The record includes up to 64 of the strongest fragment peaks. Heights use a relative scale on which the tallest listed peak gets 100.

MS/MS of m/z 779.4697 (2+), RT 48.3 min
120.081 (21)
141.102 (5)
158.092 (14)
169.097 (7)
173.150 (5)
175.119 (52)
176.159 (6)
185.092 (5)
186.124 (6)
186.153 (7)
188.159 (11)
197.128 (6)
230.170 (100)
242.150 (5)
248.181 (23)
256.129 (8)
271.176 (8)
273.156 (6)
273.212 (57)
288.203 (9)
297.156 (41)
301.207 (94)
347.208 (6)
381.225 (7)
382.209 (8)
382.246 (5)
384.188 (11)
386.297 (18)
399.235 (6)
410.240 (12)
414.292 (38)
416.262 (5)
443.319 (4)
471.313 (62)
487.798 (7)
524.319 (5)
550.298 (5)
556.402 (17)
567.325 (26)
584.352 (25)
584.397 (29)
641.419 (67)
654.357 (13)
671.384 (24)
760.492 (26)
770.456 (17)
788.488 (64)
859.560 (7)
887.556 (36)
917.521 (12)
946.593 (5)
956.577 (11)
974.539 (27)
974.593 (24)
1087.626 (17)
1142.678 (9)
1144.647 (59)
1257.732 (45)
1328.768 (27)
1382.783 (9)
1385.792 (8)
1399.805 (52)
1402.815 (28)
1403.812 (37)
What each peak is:
  175.119 y(1) +R
  288.203 y(2) +L
  416.262 y(3) +Q
  584.352 y(5) +PA
  671.384 y(6) +S
  770.456 y(7) +V
  917.521 y(8) +F
  974.539 y(9) +G
  1087.626 y(10) +L
  1144.647 y(11) +G
  1257.732 y(12) +L
  301.207 b(1) +[TMT6plex]-A
  414.292 b(2) +L
  471.313 b(3) +G
  584.397 b(4) +L
  641.419 b(5) +G
  788.488 b(6) +F
  887.556 b(7) +V
  974.593 b(8) +S
  1142.678 b(10) +PA
  158.092 y(1)-17
  271.176 y(2)-17
  399.235 y(3)-17
  567.325 y(5)-17
  654.357 y(6)-17
  956.577 b(8)-18
  273.212 a(1)
  386.297 a(2)
  443.319 a(3)
  556.402 a(4)
  760.492 a(6)
  859.560 a(7)
  946.593 a(8)
  141.102 int PA-28
  169.097 int PA
  185.092 int SP
  242.150 int QL
  256.129 int SPA
  297.156 int PAQ
  384.188 int SPAQ
  410.240 int PAQL
  120.081 immonium F
  230.170 tag ion
Call: [TMT6plex]-ALGLGFVSPAQLR (near certain, 99%)
Modifications: a TMT 6/10/11-plex tag on the N-terminus
Chemical formula: C69[13C]4H121N18[15N]O18
Calculated mass: 1556.9242 Da
Explained intensity: 81%
Bond coverage: 11 of 12
Protein's organism: Rattus norvegicus
Observed mass: 1556.925 Da

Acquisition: The biological material was derived from Rattus norvegicus. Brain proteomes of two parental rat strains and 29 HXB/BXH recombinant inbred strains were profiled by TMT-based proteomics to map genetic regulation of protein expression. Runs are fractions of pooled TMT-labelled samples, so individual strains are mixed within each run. Proteins were digested with trypsin. Fragmentation: HCD; instrument: Orbitrap Fusion.